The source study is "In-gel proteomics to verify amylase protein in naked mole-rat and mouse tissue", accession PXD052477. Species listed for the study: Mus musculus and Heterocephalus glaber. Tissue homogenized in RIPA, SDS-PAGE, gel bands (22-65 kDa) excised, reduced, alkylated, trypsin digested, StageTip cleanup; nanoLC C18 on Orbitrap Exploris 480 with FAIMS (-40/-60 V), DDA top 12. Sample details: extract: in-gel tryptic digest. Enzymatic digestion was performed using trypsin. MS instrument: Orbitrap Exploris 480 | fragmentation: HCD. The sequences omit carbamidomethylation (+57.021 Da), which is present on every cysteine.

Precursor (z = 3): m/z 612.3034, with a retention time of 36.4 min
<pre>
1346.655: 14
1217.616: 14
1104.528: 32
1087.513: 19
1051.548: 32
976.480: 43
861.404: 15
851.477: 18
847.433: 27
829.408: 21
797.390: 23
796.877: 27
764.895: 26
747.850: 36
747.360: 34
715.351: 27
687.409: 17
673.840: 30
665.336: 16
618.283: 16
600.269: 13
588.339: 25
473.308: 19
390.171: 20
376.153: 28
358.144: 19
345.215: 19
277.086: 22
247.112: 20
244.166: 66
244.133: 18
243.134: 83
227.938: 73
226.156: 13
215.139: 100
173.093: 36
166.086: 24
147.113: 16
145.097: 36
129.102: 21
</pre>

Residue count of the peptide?
A total of 15 residues.

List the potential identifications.
LEVM(ox)ELQECVDKTPK
Posterior probability: 99%
Not ruled out: none close

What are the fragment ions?
a2+ 215.139, b2+ 243.134, y2+ 244.166, y8+ 976.480, y12++ 747.360, y9+ 1104.528, y11++ 673.840, internal EVM(ox) 376.153, y7+ 847.433, y13++ 796.877, y12-CH4SO++ 715.351, y5+ 588.339, internal M(ox)E 277.086, y1-H2O+ 129.102, y7-H2O+ 829.408, internal VM(ox) 247.112, internal M(ox)EL 390.171, y3+ 345.215, y9-NH3+ 1087.513, y4+ 473.308, internal EVM(ox)-H2O 358.144, y6+ 687.409, b5+ 618.283, y1+ 147.113, y14++ 861.404, y10+ 1217.616, y11+ 1346.655, b5-H2O+ 600.269, y2-H2O+ 226.156

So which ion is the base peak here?
m/z 215.139, ion a2+, the first 2 residues (LE), charge 1+, minus CO.